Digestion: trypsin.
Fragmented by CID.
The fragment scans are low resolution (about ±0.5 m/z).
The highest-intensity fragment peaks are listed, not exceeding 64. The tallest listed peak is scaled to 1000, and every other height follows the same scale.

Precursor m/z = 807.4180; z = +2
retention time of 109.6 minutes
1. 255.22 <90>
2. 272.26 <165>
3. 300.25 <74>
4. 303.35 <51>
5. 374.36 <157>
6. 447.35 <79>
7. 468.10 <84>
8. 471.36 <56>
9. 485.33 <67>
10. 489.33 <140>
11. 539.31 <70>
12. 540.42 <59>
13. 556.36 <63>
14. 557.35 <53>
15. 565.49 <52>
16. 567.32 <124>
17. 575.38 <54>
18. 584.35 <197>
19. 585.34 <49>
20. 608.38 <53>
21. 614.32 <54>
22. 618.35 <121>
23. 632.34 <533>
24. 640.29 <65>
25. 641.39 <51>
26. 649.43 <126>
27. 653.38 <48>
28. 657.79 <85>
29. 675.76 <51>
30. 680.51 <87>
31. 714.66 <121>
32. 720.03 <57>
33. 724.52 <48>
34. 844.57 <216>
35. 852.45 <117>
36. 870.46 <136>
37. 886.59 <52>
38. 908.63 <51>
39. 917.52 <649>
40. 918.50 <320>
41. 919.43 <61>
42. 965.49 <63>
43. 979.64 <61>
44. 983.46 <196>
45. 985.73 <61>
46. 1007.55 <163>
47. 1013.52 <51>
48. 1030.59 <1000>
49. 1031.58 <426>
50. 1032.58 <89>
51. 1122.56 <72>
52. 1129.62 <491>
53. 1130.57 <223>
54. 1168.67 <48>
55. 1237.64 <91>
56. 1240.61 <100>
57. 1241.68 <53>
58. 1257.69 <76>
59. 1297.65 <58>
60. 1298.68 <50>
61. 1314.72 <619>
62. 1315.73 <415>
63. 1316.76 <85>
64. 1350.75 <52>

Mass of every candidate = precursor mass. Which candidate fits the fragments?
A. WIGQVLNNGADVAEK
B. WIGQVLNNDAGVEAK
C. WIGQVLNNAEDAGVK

WIGQVLNNAEDAGVK, choice C. Match counts for b and y ions: 13 for A, 12 for B and 16 for C.

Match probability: 99%
Annotated peaks: 272.26 a2 | 300.25 b2 | 303.35 y3 | 374.36 y4 | 471.36 y5-H2O | 485.33 b4 | 489.33 y5 | 556.36 a5 | 565.49 y11++ | 567.32 b5-NH3 | 584.35 b5 | 585.34 b5 13C | 618.35 y6 | 657.79 y13++ | 680.51 b6-NH3 | 714.66 y14++ | 908.63 b8-NH3 | 917.52 y9 | 918.50 y9 13C | 979.64 b9-NH3 | 1013.52 y10-NH3 | 1030.59 y10 | 1031.58 y10 13C | 1129.62 y11 | 1130.57 y11 13C | 1240.61 b11 | 1241.68 b11 13C | 1257.69 y12 | 1297.65 y13-NH3 | 1298.68 y13-NH3 13C | 1314.72 y13 | 1315.73 y13 13C | 1350.75 b13-H2O